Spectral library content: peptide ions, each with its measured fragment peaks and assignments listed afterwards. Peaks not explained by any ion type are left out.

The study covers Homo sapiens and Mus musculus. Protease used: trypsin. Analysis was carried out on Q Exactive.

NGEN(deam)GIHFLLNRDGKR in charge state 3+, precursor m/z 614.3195
172.072; 232 b2+
175.119; 706 y1+
301.114; 219 b3+
360.235; 326 y3+
514.282; 185 y13+++
514.616; 266 y13+++ iso1
559.825; 451 y9++
628.351; 409 y10++
713.407; 371 y12++
713.905; 480 y12++ iso1
762.410; 221 y13-NH3++
770.920; 1000 y13++
835.438; 176 y14++
835.945; 206 y14++ iso1
ID confidence: 0.90

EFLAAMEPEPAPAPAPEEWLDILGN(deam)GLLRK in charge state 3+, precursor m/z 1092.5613
227.102; 265 int(EP)
249.123; 137 a2+
277.117; 320 b2+
332.194; 76 int(FLA)
337.185; 256 int(PAPA)
372.189; 229 b3-H2O+
390.201; 242 b3+
395.192; 235 int(PEPA)
403.164; 80 int(AAME)
403.231; 75 int(FLAA)
443.227; 216 b4-H2O+
461.238; 122 b4+
514.264; 196 b5-H2O+
532.276; 170 b5+
563.279; 209 int(PEPAPA)
586.402; 579 y5+
663.316; 225 b6+
701.428; 96 y6+
758.448; 204 y7+
871.528; 115 y8+
877.473; 160 y15++
961.524; 178 y17++
962.032; 257 y17++ iso1
984.620; 159 y9+
1045.567; 558 y19++
1082.608; 81 y10-NH3+
1099.654; 121 y10+
1120.598; 158 y21-H2O++
1129.609; 868 y21++
1185.619; 198 y22-NH3++
1212.716; 84 y11+
1233.652; 77 y23-H2O++
1242.666; 1000 y23++
1298.671; 203 y24-NH3++
1372.708; 90 y25++
1398.818; 98 y12+
1753.933; 247 y15+
1754.937; 292 y15+ iso1
1922.054; 498 y17+
2090.097; 196 y19+
ID confidence: 0.99

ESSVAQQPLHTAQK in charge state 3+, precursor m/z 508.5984
110.071; 114 imm(H)
129.102; 301 y1-H2O+
130.086; 144 y1-NH3+
147.112; 231 y1+
159.112; 447 int(SV-CO)
187.107; 135 int(SV)
189.087; 170 a2+
199.070; 165 b2-H2O+
200.102; 407 int(AQ)
239.114; 88 int(HT)
257.122; 110 int(QQ)
258.145; 95 y2-NH3+
275.172; 59 y2+
286.103; 131 b3-H2O+
304.111; 51 b3+
328.161; 144 int(AQQ)
385.174; 163 b4-H2O+
397.728; 174 y7++
447.256; 177 y4+
452.753; 198 y8-H2O++
453.247; 288 y8-NH3++
456.212; 53 b5-H2O+
516.782; 201 y9-H2O++
517.277; 330 y9-NH3++
520.287; 69 int(PLHTA)
552.299; 51 y10-H2O++
552.796; 52 y10-NH3++
561.307; 362 y10++
584.315; 197 y5+
648.349; 120 int(PLHTAQ)
794.451; 1000 y7+
904.493; 62 y8-H2O+
905.483; 272 y8-NH3+
922.506; 87 y8+
ID confidence: 0.99